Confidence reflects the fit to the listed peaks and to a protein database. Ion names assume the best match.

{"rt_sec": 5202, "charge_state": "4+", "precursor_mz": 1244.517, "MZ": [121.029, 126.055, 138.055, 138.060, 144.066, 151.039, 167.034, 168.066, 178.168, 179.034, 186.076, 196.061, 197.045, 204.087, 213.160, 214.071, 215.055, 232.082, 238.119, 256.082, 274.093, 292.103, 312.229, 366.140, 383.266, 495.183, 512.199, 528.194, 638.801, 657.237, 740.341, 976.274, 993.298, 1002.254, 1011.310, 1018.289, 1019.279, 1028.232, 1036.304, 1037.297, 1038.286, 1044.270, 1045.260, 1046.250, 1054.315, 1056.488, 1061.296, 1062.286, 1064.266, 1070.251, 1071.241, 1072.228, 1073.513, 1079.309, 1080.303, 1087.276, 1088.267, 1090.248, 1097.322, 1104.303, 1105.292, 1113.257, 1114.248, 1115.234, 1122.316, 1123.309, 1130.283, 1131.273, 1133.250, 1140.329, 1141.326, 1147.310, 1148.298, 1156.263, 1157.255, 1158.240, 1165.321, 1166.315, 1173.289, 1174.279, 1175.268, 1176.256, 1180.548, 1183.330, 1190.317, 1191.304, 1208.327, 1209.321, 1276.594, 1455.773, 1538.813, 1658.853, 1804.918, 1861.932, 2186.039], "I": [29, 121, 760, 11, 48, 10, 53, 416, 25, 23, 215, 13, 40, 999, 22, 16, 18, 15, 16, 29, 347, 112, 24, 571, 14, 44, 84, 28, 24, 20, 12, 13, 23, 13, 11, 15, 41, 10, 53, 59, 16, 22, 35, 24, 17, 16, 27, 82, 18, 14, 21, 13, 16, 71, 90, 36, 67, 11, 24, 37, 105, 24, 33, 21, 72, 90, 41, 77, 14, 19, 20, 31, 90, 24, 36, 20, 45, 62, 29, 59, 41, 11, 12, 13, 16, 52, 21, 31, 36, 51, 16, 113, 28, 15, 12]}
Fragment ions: 138.055 is HexNAc fragment oxonium; 144.066 is HexNAc fragment oxonium; 168.066 is HexNAc-2H2O oxonium; 186.076 is HexNAc-H2O oxonium; 204.087 is HexNAc oxonium; 213.160 is b2; 274.093 is NeuAc-H2O oxonium; 292.103 is NeuAc oxonium; 312.229 is b3; 366.140 is HexHexNAc oxonium; 383.266 is b4; 512.199 is HexHexNAcFuc oxonium; 528.194 is Hex2HexNAc oxonium; 657.237 is HexHexNAcNeuAc oxonium; 1056.488 is y10-NH3; 1073.513 is y10; 1455.773 is Y0; 1658.853 is Y1; 1804.918 is Y1+Fuc; 1861.932 is Y2; 2186.039 is Y4
Peptide: VLVAPPSEEANTTK, glycosylated (about 3518 Da of glycan, composition uncertain), taking the precursor as the M+1 isotope peak
ID confidence: 0.90
Precursor neutral mass: 4974.039 Da

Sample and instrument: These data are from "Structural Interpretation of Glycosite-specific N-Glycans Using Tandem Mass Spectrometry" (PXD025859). Sample conditions: organism: Mus musculus; material: brain; treatment: untreated; extract: C18 desalting, MAX then HILIC glycopeptide enrichment. The digesting enzyme was trypsin. MS/MS on Orbitrap Fusion Lumos, fragmentation by HCD.